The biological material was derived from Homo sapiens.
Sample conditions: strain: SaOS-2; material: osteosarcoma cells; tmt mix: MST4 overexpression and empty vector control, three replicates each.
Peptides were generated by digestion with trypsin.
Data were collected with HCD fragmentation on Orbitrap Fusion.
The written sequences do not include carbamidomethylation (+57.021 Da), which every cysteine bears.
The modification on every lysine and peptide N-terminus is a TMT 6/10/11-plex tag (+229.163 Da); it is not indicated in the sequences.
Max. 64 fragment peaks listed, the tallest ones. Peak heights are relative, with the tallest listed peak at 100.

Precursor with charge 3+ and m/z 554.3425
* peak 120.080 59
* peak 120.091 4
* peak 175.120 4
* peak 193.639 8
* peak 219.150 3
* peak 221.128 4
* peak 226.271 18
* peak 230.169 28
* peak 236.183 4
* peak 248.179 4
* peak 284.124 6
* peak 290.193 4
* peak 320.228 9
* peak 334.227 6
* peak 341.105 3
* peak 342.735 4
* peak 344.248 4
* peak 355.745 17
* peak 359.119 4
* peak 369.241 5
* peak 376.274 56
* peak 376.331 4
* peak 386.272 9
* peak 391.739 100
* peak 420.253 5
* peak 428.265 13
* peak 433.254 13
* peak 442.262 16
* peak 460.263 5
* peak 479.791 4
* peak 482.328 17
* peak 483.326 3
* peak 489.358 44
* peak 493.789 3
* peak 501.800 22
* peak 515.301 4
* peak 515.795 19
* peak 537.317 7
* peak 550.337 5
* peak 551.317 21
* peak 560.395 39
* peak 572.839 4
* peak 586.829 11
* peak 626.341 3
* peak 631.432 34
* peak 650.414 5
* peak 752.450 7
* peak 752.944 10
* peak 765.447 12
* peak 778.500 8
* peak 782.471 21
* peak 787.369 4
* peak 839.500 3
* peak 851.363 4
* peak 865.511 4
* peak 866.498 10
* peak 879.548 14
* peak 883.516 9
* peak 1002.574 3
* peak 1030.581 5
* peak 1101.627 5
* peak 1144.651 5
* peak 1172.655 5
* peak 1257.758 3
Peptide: RIPADTFAALK
ID confidence: very high
Next best: nothing close
Mods: only the fixed ones; Calculated mass: 1660.0078 Da; Precursor mass error: -1.3 ppm; Protein: Ras GTPase-activating-like protein IQGAP1 (IQGAP1, P46940); Position in protein: 231-241; Organism: Homo sapiens; Order not shown by the fragments: I2-A4
Matched peaks:
391.739	b5 2+
120.080	immonium F
376.274	y1
489.358	y2
560.395	y3
631.432	y4
230.169	whole tag
782.471	b5
551.317	b8 2+
515.795	b7 2+
482.328	b2-NH3
442.262	b6 2+
879.548	y6
433.254	b6-H2O 2+
765.447	b5-NH3
586.829	b9 2+
866.498	b6-NH3
883.516	b6
386.272	b1
778.500	y5
193.639	b1 2+
334.227	b4 2+
284.124	internal PAD
1144.651	y9-H2O
1030.581	b7
1101.627	b8
650.414	b4-NH3
1172.655	b9
865.511	b6-H2O
290.193	b3-NH3 2+